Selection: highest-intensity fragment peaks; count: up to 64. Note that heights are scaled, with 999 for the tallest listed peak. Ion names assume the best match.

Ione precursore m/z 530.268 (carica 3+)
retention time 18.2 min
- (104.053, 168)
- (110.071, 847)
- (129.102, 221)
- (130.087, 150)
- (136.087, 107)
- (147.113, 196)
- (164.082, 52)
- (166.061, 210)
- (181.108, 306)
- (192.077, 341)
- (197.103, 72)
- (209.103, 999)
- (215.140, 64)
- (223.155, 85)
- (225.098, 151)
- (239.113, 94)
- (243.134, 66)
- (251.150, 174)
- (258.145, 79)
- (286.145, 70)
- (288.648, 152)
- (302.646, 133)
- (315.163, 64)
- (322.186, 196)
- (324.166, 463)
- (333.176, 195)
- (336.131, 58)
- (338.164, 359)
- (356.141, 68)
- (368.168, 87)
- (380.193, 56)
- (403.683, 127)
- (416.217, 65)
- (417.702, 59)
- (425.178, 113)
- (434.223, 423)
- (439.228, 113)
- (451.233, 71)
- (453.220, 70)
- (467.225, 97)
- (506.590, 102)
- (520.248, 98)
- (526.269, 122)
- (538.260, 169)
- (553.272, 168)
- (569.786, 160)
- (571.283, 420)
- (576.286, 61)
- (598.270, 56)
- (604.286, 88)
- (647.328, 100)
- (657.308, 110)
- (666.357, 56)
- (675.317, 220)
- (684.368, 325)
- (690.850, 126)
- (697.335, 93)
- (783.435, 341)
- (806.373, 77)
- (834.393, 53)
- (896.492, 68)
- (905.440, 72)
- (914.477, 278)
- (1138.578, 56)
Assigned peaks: {"209.10": "b2", "110.07": "H immonium", "434.22": "y4", "571.28": "y5", "338.16": "b6(2+)", "783.44": "y7", "684.37": "y6", "181.11": "a2", "914.48": "y8", "129.10": "y1-H2O", "675.32": "b6", "322.19": "b3", "147.11": "y1", "333.18": "y3", "251.15": "int HL", "538.26": "b5", "553.27": "y5-H2O", "104.05": "M immonium", "569.79": "y10(2+)", "225.10": "int SH", "130.09": "y1-NH3", "403.68": "b7(2+)", "690.85": "y12(2+)", "526.27": "y9(2+)", "425.18": "int HTGE", "657.31": "b6-H2O", "506.59": "y13(3+)", "647.33": "a6", "520.25": "b5-H2O", "467.23": "int HLES", "239.11": "int HT", "223.16": "int HL-CO", "258.15": "y2-H2O", "197.10": "int SH-CO", "905.44": "b8", "451.23": "b4", "286.15": "y5(2+)", "453.22": "b8(2+)", "356.14": "int SHM", "243.13": "int LE", "416.22": "y4-H2O", "315.16": "y3-H2O", "215.14": "int LE-CO", "380.19": "int HLE", "666.36": "y6-H2O", "1138.58": "y10"}
Best hit: AHLESHMVIHTGEK
Confidence: 99%
PTMs: none | Formula: C68H109N21O21S | Theoretical neutral mass: 1587.7828 Da | Observed mass: 1587.782 Da | Stretches of unproven order: G12-E13

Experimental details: The data were collected using HCD fragmentation. The sample consists of synthetic peptides.